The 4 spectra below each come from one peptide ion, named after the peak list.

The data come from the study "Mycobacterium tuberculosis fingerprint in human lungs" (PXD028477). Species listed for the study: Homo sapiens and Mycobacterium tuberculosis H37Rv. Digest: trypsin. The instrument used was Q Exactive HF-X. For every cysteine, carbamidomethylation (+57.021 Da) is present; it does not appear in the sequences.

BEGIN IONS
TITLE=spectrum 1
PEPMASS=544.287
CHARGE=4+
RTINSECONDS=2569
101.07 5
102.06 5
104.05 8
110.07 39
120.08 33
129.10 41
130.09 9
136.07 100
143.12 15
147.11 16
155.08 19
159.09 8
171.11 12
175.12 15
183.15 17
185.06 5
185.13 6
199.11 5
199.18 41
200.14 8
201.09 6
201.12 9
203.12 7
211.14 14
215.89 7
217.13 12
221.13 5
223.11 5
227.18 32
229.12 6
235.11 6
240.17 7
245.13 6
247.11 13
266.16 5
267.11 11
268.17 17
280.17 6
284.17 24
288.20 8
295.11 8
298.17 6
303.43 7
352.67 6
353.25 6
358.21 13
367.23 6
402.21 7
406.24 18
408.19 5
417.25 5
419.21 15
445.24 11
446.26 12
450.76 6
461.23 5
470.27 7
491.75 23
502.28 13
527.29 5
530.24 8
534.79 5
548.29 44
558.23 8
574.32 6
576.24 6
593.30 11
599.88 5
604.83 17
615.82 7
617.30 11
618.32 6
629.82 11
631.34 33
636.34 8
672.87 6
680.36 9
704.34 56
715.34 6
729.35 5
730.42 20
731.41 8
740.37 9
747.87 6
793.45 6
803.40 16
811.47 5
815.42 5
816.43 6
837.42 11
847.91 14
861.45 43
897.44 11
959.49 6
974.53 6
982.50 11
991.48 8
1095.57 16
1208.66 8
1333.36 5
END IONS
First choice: LPGIVAEGRSDLYVSDAFHK - very high, 99%
PTMs: none
Backbone bonds with an ion: 13 of 19
Protein's organism: Bos taurus
Fragment matches: 102.06 Imm-E | 110.07 Imm-H | 120.08 Imm-F | 129.10 y1-H2O+ | 130.09 y1-NH3+ | 136.07 Imm-Y | 147.11 y1+ | 183.15 a2+ | 211.14 b2+ | 240.17 a3+ | 266.16 y2-H2O+ | 268.17 b3+ | 284.17 y2+ | 352.67 y6++ | 367.23 int. PGIV | 402.21 y7++ | 491.75 y18++++ | 502.28 y4+ | 548.29 b11++ | 604.83 b12++ | 617.30 y5+ | 704.34 y6+ | 747.87 y13++ | 803.40 y7+ | 847.91 y15++ | 897.44 y16++ | 982.50 y18++ | 1095.57 b11+ | 1208.66 b12+
Further peaks fit a co-eluting peptide: M[Oxidation]FLSFPTTK (2+), giving 295.11 b2+ | 408.19 b3+ | 446.26 y4+ | 680.36 y6+ | 793.45 y7+

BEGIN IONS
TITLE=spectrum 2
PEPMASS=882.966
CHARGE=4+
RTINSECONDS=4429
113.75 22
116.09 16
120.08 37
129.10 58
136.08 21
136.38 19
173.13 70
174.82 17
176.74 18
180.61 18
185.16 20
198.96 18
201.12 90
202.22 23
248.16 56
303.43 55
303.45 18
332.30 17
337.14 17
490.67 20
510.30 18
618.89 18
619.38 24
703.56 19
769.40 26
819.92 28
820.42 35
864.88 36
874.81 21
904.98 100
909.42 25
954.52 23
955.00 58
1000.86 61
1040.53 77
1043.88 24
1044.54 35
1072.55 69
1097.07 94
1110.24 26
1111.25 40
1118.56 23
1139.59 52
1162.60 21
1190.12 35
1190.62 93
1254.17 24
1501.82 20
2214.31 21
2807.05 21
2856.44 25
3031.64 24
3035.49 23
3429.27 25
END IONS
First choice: LSISETYDLKSVLGDVGITEVFSDRADLSGITK - high, 90%
PTMs: none
Backbone bonds with an ion: 12 of 32
Protein's organism: Bos taurus
Fragment matches: 120.08 Imm-F | 129.10 y1-H2O+ | 136.08 Imm-Y | 173.13 a2+ | 201.12 b2+ | 248.16 y2+ | 769.40 y14++ | 819.92 y15++ | 820.42 y15++ isotope | 904.98 y17++ | 909.42 b8+ | 1040.53 y20++ | 1072.55 y30+++ | 1097.07 y21++ | 1110.24 y31+++ | 1162.60 y11+ | 1190.12 y23++ | 1190.62 y23++ isotope | 1254.17 y24++

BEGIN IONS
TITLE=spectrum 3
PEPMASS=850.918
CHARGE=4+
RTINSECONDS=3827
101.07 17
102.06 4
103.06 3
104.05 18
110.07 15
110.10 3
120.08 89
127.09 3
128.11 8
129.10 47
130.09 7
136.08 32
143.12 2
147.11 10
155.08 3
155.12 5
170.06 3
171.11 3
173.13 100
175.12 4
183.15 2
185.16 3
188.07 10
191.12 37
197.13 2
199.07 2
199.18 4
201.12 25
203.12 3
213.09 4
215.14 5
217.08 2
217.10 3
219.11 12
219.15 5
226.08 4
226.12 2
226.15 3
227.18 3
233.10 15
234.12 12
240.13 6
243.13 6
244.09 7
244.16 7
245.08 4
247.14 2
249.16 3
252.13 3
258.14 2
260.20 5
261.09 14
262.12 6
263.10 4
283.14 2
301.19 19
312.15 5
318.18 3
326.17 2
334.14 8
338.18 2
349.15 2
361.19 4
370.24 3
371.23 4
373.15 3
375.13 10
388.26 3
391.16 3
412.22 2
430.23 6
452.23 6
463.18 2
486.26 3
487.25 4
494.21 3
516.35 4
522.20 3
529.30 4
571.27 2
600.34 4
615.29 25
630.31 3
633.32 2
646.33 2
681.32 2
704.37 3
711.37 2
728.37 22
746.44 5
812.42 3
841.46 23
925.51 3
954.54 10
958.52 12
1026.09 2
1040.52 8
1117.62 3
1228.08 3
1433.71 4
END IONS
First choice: IEGSDKVPVDPATYGQFYGGDSYIILYNYR - high, 90%
PTMs: none
Backbone bonds with an ion: 12 of 29
Protein's organism: Bos taurus
Fragment matches: 101.07 Imm-Q | 102.06 Imm-E | 120.08 Imm-F | 136.08 Imm-Y | 175.12 y1+ | 215.14 a2+ | 243.13 b2+ | 312.15 int. PVD | 338.18 y2+ | 349.15 int. YGQ | 430.23 int. SDKV | 452.23 y3+ | 615.29 y4+ | 630.31 b6+ | 646.33 b13-H2O++ | 711.37 b7-H2O+ | 728.37 y5+ | 841.46 y6+ | 925.51 b9+ | 954.54 y7+ | 1040.52 b10+ | 1433.71 y12+

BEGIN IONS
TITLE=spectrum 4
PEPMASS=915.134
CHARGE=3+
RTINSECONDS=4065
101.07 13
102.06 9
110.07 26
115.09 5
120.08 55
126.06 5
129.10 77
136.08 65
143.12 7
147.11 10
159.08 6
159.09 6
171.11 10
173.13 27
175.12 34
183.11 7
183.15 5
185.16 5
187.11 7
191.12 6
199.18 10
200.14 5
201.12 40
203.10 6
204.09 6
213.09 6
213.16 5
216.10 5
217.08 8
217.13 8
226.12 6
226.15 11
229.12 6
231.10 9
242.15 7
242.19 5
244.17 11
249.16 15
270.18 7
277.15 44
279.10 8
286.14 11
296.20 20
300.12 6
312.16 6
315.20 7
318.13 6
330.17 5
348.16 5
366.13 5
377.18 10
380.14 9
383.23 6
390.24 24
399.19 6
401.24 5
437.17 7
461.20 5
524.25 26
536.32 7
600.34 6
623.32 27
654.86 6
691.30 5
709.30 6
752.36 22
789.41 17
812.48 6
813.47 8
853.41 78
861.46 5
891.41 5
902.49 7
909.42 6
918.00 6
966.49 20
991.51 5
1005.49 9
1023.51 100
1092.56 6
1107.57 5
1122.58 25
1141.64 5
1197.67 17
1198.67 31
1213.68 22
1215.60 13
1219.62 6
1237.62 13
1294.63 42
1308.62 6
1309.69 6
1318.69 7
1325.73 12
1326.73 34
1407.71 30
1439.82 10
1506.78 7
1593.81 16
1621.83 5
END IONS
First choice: LSISETYDLKSVLGDVGITEVFSDR - high, 90%
PTMs: none
Backbone bonds with an ion: 18 of 24
Protein's organism: Bos taurus
Fragment matches: 102.06 Imm-E | 120.08 Imm-F | 136.08 Imm-Y | 143.12 int. LG-CO | 171.11 int. LG | 173.13 a2+ | 175.12 y1+ | 183.11 b2-H2O+ | 185.16 int. VL-CO | 187.11 int. SV | 201.12 b2+ | 203.10 int. ET-CO | 213.09 int. ET-H2O | 213.16 int. VL | 217.08 int. SE | 229.12 int. DL | 231.10 int. ET | 242.19 int. LK | 270.18 int. VLG | 279.10 int. YD | 286.14 int. LGD | 296.20 b3-H2O+ | 300.12 int. SET-H2O | 312.16 int. ISE-H2O | 315.20 int. KSV | 318.13 int. SET | 330.17 int. ISE | 377.18 y3+ | 380.14 int. TYD | 383.23 b4-H2O+ | 401.24 b4+ | 524.25 y4+ | 623.32 y5+ | 752.36 y6+ | 853.41 y7+ | 861.46 y16++ | 891.41 b8-H2O+ | 909.42 b8+ | 918.00 y17++ | 966.49 y8+ | 1005.49 y9-H2O+ | 1023.51 y9+ | 1107.57 y20++ | 1122.58 y10+ | 1215.60 y22++ | 1219.62 b11-H2O+ | 1294.63 y12+ | 1318.69 b12-H2O+ | 1407.71 y13+ | 1593.81 y15+ | 1621.83 b15+